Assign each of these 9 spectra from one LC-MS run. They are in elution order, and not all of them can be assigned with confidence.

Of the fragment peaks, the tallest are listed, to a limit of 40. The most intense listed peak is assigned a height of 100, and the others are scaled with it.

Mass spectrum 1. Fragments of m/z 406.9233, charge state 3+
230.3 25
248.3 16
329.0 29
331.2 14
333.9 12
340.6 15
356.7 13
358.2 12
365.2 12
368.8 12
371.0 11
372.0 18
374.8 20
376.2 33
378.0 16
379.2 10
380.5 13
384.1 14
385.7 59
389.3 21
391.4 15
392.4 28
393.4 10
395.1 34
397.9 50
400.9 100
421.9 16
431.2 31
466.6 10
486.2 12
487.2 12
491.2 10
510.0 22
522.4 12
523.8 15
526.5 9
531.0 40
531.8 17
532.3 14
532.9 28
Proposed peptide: unassigned

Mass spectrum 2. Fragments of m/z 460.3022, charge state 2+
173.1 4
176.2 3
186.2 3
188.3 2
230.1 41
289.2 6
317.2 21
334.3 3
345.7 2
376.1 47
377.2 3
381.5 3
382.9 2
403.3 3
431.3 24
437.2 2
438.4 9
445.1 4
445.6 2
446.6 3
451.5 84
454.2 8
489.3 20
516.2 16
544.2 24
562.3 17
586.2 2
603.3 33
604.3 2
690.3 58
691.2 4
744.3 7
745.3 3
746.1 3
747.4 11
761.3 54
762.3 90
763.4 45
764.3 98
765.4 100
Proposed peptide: no confident match

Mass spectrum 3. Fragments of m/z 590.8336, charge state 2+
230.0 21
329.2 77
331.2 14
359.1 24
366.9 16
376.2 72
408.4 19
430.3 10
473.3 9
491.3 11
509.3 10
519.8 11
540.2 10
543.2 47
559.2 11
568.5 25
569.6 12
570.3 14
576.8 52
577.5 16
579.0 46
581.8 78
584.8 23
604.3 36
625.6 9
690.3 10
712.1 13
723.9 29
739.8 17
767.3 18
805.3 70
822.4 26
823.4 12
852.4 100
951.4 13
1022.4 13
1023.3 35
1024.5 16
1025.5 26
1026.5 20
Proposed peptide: unidentified

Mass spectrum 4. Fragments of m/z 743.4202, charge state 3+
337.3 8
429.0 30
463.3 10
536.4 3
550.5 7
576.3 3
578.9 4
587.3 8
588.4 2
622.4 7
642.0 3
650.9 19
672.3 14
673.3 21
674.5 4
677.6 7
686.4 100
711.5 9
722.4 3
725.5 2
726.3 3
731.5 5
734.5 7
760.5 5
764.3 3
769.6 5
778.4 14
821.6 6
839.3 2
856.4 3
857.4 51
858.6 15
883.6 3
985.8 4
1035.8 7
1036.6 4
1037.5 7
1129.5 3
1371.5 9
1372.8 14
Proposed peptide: (tmt)-FNGQEARIPEPSSPIK(tmt) (confidence 65%)
Ion assignments:
337.3 8 y4++
429.0 30 y6++
463.3 10 a2+
536.4 3 none
550.5 7 none
576.3 3 none
578.9 4 none
587.3 8 none
588.4 2 none
622.4 7 none
642.0 3 none
650.9 19 none
672.3 14 none
673.3 21 y4+
674.5 4 none
677.6 7 none
686.4 100 b10++
711.5 9 none
722.4 3 none
725.5 2 none
726.3 3 none
731.5 5 none
734.5 7 none
760.5 5 y5+
764.3 3 none
769.6 5 none
778.4 14 b12++
821.6 6 none
839.3 2 y6-H2O+
856.4 3 none
857.4 51 y6+
858.6 15 y6+ isotope
883.6 3 none
985.8 4 none
1035.8 7 none
1036.6 4 none
1037.5 7 none
1129.5 3 none
1371.5 9 b10+
1372.8 14 none

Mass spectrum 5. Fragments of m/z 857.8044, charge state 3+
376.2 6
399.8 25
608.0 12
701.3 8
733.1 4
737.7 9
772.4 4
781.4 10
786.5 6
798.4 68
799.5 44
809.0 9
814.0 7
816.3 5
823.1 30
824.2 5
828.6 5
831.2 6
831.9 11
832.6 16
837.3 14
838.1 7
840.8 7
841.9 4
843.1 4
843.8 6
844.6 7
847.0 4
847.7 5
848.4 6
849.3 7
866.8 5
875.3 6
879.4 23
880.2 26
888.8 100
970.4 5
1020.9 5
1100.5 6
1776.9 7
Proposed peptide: no confident match

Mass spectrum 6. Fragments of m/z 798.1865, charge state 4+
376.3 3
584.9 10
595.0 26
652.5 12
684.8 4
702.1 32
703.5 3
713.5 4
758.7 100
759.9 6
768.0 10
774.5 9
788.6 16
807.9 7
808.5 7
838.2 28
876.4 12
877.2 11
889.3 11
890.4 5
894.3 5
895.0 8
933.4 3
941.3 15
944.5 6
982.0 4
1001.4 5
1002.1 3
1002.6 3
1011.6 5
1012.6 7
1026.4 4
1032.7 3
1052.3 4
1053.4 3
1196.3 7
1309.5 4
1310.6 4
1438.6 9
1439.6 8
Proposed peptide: unknown

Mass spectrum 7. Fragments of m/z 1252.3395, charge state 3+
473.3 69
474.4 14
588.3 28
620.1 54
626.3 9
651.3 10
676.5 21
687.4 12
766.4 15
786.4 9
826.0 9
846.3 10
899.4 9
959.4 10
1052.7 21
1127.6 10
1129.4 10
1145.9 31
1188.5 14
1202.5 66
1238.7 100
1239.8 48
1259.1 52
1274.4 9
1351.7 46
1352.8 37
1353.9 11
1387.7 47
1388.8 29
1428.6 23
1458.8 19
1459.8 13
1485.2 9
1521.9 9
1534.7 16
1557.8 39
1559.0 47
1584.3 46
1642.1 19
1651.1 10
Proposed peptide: unknown

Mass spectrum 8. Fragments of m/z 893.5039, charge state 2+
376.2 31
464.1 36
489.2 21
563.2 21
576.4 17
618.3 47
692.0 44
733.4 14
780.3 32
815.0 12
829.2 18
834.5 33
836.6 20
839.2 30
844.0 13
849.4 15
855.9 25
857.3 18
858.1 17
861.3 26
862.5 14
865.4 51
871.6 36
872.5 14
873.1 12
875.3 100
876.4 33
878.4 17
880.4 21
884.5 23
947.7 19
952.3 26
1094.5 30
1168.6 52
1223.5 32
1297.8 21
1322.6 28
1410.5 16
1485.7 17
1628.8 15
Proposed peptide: no peptide assigned

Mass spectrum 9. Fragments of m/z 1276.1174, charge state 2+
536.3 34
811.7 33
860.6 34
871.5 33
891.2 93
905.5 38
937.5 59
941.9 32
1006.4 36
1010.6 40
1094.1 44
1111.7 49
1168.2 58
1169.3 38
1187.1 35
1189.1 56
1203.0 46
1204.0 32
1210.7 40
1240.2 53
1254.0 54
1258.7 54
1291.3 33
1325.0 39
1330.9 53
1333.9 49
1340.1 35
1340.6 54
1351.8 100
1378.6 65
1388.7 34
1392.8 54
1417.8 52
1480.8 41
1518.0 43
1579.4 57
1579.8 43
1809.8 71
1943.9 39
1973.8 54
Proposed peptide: unknown

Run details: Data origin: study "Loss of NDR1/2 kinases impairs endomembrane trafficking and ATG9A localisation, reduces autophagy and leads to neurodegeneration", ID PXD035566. The origin of the sample is Mus musculus. Conditions of this sample: strain: C57BL/6J background; material: hippocampus; time: postnatal day 20; extract: total proteome (phospho-enrichment flow-through), high-pH reversed-phase fraction; tmt mix: 5 control and 5 Ndr1/2 double knockout hippocampi; fraction: high-pH fraction 4. The protease here was trypsin. For these measurements the instrument was Orbitrap Eclipse and fragmentation was done by CID. Fragments were measured at unit resolution, so match them within 0.5 m/z.